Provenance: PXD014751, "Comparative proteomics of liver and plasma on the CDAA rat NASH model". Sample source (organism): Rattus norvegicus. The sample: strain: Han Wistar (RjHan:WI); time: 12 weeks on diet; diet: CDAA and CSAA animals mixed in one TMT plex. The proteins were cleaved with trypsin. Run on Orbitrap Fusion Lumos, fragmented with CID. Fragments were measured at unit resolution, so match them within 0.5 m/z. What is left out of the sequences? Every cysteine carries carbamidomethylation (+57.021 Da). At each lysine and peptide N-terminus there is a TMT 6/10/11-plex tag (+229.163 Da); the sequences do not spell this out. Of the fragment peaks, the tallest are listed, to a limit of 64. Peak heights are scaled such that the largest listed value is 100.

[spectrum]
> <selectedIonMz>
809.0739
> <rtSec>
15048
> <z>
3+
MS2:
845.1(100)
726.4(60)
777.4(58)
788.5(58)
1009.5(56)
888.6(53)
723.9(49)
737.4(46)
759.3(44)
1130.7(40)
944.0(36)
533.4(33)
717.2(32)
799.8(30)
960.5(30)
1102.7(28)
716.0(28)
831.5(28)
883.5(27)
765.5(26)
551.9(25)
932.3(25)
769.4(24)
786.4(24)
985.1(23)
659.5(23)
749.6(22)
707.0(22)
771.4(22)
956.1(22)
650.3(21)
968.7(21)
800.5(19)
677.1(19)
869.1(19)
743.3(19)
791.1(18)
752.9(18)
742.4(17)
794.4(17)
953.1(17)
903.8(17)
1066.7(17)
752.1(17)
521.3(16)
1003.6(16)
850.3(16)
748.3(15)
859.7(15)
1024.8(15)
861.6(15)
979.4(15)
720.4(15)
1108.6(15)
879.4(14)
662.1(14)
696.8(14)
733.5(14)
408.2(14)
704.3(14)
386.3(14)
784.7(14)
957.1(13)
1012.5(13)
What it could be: {"GVFPFPEVSQEELSEINQF": "99%"}
Formula: C109[13C]4H166N23[15N]O35
Theoretical neutral mass: 2424.2052 Da
Intensity explained: 46%
Cleavages seen: 14 of 18
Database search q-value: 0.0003
Taxon: Rattus norvegicus
Measured neutral mass: 2424.200 Da
Fragment matches: y3 at 408.2, y4 at 521.3, y5 at 650.3, y6 at 737.4, y7 at 850.3, y8 at 979.4, y9 at 1108.6, b2 at 386.3, b3 at 533.4, b5 at 777.4, b7 at 1003.6, b8 at 1102.7, b10++ at 659.5, b11++ at 723.9, b12++ at 788.5, b13++ at 845.1, b14++ at 888.6, b15++ at 953.1, b16++ at 1009.5, b17++ at 1066.7, b18++ at 1130.7, y6-NH3 at 720.4, b15-H2O++ at 944.0